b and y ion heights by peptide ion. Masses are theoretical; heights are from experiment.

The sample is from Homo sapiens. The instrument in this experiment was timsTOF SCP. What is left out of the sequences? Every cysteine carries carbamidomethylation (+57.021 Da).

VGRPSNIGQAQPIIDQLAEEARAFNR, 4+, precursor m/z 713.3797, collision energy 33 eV
(490.767 100) "b10++"
(496.749 100) "y8++"
(455.249 99) "b9++"
(871.963 87) "y15++"
(391.219 81) "b8++"
(710.352 79) "y12++"
(603.323 72) "b12++"
(362.709 66) "b7++"
(781.432 60) "b8+"
(766.894 58) "y13++"
(532.268 56) "y9++"
(724.410 46) "b7+"
(909.490 46) "b9+"
(554.797 45) "b11++"
(1108.586 44) "b11+"
(611.326 44) "b6+"
(935.992 44) "y16++"
(823.436 42) "y14++"
(306.167 37) "b6++"
(971.511 36) "y17++"
(980.527 34) "b10+"
(313.198 31) "b3+"
(716.407 31) "b14++"
(1064.051 23) "y19++"

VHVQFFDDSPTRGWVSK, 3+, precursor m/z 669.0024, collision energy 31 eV
(336.203 100) "b3+"
(835.402 98) "y14++"
(509.277 87) "y9++"
(884.936 75) "y15++"
(697.839 66) "y12++"
(576.314 64) "y5+"
(464.262 60) "b4+"
(771.373 60) "y13++"
(237.135 53) "b2+"
(836.897 53) "b14++"
(886.431 52) "b15++"
(988.452 40) "b8+"
(953.466 33) "y16++"

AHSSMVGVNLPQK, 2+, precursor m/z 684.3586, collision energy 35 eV
(755.441 100) "y7+"
(372.224 98) "y3+"
(854.509 83) "y8+"
(1159.614 71) "y11+"
(275.171 55) "y2+"
(296.135 51) "b3+"
(383.167 50) "b4+"
(613.276 49) "b6+"
(599.351 49) "y5+"
(514.208 48) "b5+"
(209.103 47) "b2+"
(883.409 47) "b9+"
(1072.582 46) "y10+"
(698.420 45) "y6+"
(769.366 45) "b8+"
(485.308 42) "y4+"
(670.298 38) "b7+"
(996.493 37) "b10+"
(985.550 23) "y9+"

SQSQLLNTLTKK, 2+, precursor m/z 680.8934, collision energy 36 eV
(930.598 100) "y8+"
(303.130 98) "b3+"
(704.430 97) "y6+"
(771.400 80) "b7+"
(431.188 79) "b4+"
(817.514 78) "y7+"
(489.340 72) "y4+"
(1058.657 69) "y9+"
(657.357 64) "b6+"
(376.255 57) "y3+"
(590.387 53) "y5+"
(544.273 34) "b5+"
(1145.689 31) "y10+"

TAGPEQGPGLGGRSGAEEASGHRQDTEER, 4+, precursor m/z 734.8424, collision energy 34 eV
(826.387 100) "b18++"
(230.114 85) "b3+"
(456.209 75) "b5+"
(641.289 65) "b7+"
(795.363 49) "b9+"
(1214.551 48) "y10+"
(534.252 42) "y4+"
(584.267 38) "b6+"
(589.799 8) "b13++"